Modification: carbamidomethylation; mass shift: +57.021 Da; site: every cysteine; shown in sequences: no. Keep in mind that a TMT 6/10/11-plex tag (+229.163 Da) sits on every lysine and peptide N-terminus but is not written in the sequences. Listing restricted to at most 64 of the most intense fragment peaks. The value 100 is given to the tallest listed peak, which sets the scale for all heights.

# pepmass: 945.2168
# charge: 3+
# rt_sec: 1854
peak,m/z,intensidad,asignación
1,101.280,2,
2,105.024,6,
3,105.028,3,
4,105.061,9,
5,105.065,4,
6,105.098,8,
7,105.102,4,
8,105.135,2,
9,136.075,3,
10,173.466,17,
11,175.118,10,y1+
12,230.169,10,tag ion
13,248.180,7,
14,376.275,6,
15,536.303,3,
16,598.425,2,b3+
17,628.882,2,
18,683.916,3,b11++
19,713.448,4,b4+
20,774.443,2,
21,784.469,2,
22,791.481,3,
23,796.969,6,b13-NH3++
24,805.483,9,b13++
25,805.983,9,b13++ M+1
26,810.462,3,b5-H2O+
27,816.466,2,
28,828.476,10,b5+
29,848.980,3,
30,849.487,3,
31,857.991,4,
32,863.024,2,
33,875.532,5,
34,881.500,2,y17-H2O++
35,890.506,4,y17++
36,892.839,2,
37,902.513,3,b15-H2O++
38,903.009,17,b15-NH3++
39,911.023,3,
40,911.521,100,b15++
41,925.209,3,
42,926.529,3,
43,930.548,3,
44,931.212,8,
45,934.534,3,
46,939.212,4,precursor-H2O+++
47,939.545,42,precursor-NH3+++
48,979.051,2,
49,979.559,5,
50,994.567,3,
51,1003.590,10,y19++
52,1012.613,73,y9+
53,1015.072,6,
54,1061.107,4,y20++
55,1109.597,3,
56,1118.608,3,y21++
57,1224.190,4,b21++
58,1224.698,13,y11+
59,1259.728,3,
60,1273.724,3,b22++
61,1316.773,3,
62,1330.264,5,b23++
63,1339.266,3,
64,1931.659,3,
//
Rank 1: VLRDDILALGASRPDPTVISQVIR
Confidence: probable
Alternatives: none in contention
Mods: only the fixed ones; Molecular formula: C122[13C]4H218N35[15N]O37; Calculated mass: 2832.6388 Da; Precursor error: -3.6 ppm; Intensity explained: 69%; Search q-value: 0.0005; Source protein: Uncharacterized protein (CTHT_0000280, G0RXT1); Protein positions: 116-139; Observed mass: 2832.629 Da; Residues whose order the peaks leave open: V1-R3, A8-A11, S12-R13, P14-D15, P16-Q21

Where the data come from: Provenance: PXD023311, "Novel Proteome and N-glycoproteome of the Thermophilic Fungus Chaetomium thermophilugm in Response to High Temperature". This one is from Thermochaetoides thermophila. Protein cleavage by trypsin. Fragmentation: HCD; instrument: Q Exactive Plus.